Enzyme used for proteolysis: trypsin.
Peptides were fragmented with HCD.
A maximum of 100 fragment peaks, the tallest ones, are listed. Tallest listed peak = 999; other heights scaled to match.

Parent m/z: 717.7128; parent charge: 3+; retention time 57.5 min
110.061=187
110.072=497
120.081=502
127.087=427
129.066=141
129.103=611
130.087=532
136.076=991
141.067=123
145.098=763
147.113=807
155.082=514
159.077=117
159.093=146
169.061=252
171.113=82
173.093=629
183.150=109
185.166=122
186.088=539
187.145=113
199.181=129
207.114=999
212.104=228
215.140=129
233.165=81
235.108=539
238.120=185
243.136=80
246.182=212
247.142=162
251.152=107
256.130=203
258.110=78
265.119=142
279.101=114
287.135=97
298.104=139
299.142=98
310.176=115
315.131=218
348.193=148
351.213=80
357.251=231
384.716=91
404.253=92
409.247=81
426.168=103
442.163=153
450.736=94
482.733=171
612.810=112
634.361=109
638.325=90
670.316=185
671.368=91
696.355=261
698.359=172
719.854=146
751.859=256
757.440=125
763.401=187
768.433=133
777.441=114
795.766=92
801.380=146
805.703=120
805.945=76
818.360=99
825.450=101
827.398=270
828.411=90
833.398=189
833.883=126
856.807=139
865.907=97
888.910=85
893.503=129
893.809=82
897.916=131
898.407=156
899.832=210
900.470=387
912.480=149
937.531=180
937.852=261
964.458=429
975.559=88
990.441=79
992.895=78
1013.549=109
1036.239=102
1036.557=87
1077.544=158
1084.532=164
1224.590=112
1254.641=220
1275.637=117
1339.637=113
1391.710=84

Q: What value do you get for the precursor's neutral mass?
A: That works out to 2150.117 Da: (m/z − 1.00728) × 3.

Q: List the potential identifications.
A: SFILWLHGLGDSGPANEPIK (prob. 99%)

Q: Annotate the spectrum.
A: 110.072 is imm H; 120.081 is imm F; 129.103 is y1-H2O; 130.087 is y1-NH3; 147.113 is y1; 159.093 is imm W; 207.114 is a2; 235.108 is b2; 315.131 is internal-ANE; 348.193 is b3; 357.251 is y3; 384.716 is y7^2; 671.368 is y6; 696.355 is y14^2; 768.433 is y7; 825.450 is y8; 912.480 is y9; 1084.532 is y11; 1254.641 is y13; 1391.710 is y14
Looks chimeric with: ATGQEYYDFLHEFM[Oxidation]SAVK, charge 3, m/z 718.00; its peaks: 173.093 is b2; 246.182 is y2; 404.253 is y4; 698.359 is y6; 827.398 is y7; 964.458 is y8; 1077.544 is y9; 1339.637 is y11